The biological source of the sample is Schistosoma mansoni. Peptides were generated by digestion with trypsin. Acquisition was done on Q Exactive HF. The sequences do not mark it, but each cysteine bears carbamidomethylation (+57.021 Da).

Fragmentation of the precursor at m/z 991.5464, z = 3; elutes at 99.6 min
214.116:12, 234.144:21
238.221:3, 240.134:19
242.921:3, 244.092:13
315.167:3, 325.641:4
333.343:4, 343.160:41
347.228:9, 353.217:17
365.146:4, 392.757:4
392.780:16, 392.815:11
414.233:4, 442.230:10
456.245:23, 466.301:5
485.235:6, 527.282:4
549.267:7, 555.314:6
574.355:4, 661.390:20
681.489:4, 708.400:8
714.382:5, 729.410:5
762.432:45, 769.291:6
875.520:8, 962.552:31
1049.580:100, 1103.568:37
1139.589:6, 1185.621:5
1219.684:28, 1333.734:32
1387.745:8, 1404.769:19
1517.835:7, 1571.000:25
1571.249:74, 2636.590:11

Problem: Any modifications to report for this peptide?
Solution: Modifications to report: none.

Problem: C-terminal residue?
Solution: K = lysine.

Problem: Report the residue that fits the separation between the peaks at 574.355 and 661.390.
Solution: It works out to 87.035, which fits serine (S) (residue mass 87.032).

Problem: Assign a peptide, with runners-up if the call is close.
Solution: VNEVLASYNLPAALLANGLSSITSNILSK (99%)

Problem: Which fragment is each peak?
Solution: y2 234.144, y3 347.228, y5 574.355, y6 661.390, y7 762.432, y8 875.520, y9 962.552, y10 1049.580, y12 1219.684, y13 1333.734, y14 1404.769, y15 1517.835, b2 214.116, b3 343.160, b4 442.230, b5 555.314, b10 1103.568, y14-NH3 1387.745, a3 315.167, a4 414.233, int PAA 240.134, int NE 244.092, int LPAA 353.217, int SYN 365.146, int NEVL 456.245, int PAALL 466.301